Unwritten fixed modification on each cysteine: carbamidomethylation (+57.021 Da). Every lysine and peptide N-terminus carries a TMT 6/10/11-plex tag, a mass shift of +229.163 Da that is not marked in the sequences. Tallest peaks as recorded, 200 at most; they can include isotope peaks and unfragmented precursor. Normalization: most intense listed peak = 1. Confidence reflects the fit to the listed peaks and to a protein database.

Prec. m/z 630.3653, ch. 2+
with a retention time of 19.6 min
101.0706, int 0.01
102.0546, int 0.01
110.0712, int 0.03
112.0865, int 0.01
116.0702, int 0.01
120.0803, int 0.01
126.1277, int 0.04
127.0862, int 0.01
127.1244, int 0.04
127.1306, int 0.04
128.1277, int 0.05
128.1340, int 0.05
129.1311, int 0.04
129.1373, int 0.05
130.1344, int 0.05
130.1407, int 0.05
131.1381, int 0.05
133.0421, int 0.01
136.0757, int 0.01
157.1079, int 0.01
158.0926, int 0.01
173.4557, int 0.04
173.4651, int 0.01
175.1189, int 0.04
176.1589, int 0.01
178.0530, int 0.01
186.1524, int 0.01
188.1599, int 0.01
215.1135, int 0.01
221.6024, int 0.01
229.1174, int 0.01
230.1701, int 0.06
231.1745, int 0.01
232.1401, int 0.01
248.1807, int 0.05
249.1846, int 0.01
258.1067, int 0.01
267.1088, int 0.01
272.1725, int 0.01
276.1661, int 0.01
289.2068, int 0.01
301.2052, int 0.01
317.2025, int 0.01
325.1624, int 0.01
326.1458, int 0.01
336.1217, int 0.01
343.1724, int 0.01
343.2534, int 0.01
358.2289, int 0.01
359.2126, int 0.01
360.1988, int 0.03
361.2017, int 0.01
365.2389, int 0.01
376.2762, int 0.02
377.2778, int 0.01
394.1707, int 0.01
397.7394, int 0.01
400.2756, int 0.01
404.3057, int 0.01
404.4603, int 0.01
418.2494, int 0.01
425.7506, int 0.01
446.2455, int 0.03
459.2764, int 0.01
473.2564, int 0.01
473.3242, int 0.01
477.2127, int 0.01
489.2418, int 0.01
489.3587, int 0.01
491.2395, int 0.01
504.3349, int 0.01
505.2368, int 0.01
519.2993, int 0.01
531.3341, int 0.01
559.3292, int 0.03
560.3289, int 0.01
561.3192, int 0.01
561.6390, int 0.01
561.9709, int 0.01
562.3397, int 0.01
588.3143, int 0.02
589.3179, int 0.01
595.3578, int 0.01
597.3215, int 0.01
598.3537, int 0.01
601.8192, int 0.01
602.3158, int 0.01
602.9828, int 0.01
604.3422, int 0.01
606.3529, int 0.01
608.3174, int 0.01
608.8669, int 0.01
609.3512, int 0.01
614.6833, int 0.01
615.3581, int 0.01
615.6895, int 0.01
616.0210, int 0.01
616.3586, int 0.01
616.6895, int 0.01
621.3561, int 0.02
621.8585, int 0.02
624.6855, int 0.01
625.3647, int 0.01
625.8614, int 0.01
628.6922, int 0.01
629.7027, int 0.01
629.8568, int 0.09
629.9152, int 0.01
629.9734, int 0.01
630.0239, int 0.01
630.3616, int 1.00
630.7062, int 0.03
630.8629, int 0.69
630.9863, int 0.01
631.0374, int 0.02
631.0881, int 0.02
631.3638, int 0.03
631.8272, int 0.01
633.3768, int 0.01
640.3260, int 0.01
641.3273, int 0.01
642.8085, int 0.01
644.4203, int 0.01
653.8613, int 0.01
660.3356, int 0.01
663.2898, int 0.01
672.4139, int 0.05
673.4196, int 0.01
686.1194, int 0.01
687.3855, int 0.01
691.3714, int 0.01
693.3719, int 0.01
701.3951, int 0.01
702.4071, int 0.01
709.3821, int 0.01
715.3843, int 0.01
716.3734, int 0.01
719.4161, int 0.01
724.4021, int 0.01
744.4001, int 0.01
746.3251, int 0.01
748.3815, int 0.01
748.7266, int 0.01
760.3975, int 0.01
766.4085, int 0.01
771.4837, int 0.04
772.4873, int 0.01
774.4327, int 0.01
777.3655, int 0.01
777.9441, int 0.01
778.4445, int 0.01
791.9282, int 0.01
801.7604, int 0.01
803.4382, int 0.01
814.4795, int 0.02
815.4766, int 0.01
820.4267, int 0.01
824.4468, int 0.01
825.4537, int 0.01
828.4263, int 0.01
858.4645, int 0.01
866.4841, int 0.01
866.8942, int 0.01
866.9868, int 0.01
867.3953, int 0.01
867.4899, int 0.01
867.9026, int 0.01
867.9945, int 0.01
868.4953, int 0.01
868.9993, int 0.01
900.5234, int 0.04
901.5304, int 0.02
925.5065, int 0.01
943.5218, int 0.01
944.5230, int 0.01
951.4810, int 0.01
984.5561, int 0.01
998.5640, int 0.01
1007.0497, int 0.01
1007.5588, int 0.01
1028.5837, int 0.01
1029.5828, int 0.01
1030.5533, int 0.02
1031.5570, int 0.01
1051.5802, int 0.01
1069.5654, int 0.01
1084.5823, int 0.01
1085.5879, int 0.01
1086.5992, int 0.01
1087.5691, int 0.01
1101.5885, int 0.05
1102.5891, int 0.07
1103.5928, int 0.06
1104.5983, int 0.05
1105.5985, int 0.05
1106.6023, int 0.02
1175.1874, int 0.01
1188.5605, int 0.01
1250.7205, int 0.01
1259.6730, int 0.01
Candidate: SELLVEQGR
P(correct): 99%
Chemical formula: C51[13C]4H95N14[15N]O18; Calculated monoisotopic mass: 1258.7084 Da; Mass error: +6.1 ppm; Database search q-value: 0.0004; Species: Homo sapiens; Measured neutral mass: 1258.716 Da
Fragment ions:
* 630.3616 = p 2+
* 630.8629 = p 2+ M+1
* 230.1701 = intact tag
* 672.4139 = b4
* 128.1277 = reporter ion
* 128.1340 = reporter ion
* 130.1344 = reporter ion
* 129.1373 = reporter ion
* 131.1381 = reporter ion
* 130.1407 = reporter ion
* 127.1306 = reporter ion
* 175.1189 = y1
* 900.5234 = b6
* 127.1244 = reporter ion
* 129.1311 = reporter ion
* 771.4837 = b5
* 126.1277 = reporter ion
* 559.3292 = b3
* 360.1988 = y3
* 446.2455 = b2
* 621.3561 = p-H2O 2+
* 588.3143 = y5
* 814.4795 = y7
* 901.5304 = b6 M+1
* 621.8585 = p-H2O 2+ M+1
* 158.0926 = y1-NH3
* 943.5218 = y8
* 673.4196 = b4 M+1
* 317.2025 = b1
* 701.3951 = y6
* 772.4873 = b5 M+1
* 1028.5837 = b7
* 112.0865 = R-NH3 immonium
* 343.1724 = y3-NH3
* 418.2494 = a2
* 361.2017 = y3 M+1
* 1029.5828 = b7 M+1
* 944.5230 = y8 M+1
* 560.3289 = b3 M+1
* 102.0546 = E immonium
* 815.4766 = y7 M+1
* 215.1135 = y2-NH3
* 101.0706 = Q immonium
* 489.2418 = y4
* 644.4203 = a4
* 231.1745 = intact tag M+1
* 232.1401 = y2
* 531.3341 = a3
* 925.5065 = y8-H2O
* 589.3179 = y5 M+1
* 289.2068 = a1
* 157.1079 = y1-H2O

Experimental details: Taxonomy: Homo sapiens. Conditions of this sample: material: sperm from semen; clinical group: normal. The protease used was trypsin. For these measurements the instrument was Orbitrap Fusion and fragmentation was done by HCD.